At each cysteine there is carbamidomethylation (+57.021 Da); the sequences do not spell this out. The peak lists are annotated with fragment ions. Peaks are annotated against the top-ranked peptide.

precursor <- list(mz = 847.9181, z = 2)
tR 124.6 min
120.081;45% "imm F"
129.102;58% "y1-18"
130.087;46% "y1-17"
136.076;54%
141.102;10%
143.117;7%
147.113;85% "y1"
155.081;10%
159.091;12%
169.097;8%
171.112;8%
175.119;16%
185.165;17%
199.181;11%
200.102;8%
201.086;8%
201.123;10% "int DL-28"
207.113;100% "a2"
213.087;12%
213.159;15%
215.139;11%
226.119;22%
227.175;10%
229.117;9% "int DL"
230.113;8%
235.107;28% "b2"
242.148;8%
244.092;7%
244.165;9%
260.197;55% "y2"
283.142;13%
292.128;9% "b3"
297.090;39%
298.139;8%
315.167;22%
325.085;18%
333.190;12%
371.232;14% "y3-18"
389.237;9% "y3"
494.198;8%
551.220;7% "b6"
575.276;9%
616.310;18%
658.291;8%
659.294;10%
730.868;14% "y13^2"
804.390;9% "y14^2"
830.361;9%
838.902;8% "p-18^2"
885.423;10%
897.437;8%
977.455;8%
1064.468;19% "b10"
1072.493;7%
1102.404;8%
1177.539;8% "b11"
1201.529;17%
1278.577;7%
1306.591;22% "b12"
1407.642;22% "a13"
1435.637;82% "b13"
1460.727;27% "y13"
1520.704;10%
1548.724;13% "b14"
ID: SFGGSDLERDLEEIK, 0.99
PTMs: none
Calculated monoisotopic mass: 1693.8159 Da
Share of listed intensity explained: 57%
Backbone bonds with an ion: 9 of 14
Source protein: Mitochondrial import receptor subunit tomm-70 (tomm-70, Q02335)
Protein positions: 34-48
Taxon: Caenorhabditis elegans

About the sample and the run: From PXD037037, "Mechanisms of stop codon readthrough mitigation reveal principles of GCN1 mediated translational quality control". The study's record names Caenorhabditis elegans and Homo sapiens. The sample was digested using trypsin. Which instrument and fragmentation? Q Exactive HF and HCD.